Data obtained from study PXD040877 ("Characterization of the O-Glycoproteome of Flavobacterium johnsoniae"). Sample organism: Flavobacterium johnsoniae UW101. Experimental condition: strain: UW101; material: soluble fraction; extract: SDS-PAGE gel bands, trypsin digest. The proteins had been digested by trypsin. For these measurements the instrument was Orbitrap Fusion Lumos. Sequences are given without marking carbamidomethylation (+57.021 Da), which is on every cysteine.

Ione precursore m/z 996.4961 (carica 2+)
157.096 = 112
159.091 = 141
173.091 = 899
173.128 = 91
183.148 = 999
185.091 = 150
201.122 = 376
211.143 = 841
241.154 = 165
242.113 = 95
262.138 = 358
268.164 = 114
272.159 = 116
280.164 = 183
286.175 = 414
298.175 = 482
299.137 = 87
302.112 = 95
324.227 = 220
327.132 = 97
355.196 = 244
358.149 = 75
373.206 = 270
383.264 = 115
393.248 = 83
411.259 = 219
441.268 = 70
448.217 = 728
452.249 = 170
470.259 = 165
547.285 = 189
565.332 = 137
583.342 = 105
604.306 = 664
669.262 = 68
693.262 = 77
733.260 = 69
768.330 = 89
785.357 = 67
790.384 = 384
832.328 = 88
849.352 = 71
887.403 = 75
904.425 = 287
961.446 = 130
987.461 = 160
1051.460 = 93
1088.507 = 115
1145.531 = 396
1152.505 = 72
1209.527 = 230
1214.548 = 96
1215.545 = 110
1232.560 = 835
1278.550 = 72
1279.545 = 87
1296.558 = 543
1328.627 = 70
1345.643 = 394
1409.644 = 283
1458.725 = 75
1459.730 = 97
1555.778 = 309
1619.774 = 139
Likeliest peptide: TALSPIISGTM[Oxidation]NWGVWDK
Reliability: confident, 99%
Modified residues: oxidation on M11
Elemental formula: C90H138N22O27S
Matched intensity: 89%
Backbone bonds with an ion: 15 of 17
Protein: Aldo/keto reductase (Fjoh_0714, A5FM22)
Protein positions: 4-21
Neutral mass: 1990.978 Da
Order not fixed by the main ion series: T1-A2, D17-K18
Assignments: 157.096 internal-GV; 159.091 Imm-W; 173.091 b2; 173.128 internal-LS-28; 183.148 internal-PI-28; 185.091 internal-SP; 201.122 internal-LS; 211.143 internal-PI; 262.138 y2; 268.164 b3-18; 272.159 internal-ALS; 280.164 internal-LSP-18; 286.175 b3; 298.175 internal-LSP; 302.112 internal-WD; 324.227 internal-PII; 355.196 b4-18; 358.149 internal-NWG; 373.206 b4; 411.259 internal-LSPI; 448.217 y3; 452.249 b5-18; 470.259 b5; 547.285 y4; 565.332 b6-18; 583.342 b6; 604.306 y5; 790.384 y6; 887.403 y7-17; 904.425 y7; 987.461 y8-64; 1051.460 y8; 1088.507 y9-64; 1145.531 y10-64; 1152.505 y9; 1209.527 y10; 1232.560 y11-64; 1278.550 y11-18; 1279.545 y11-17; 1296.558 y11; 1345.643 y12-64; 1409.644 y12; 1458.725 y13-64; 1459.730 y13-64+i; 1555.778 y14-64; 1619.774 y14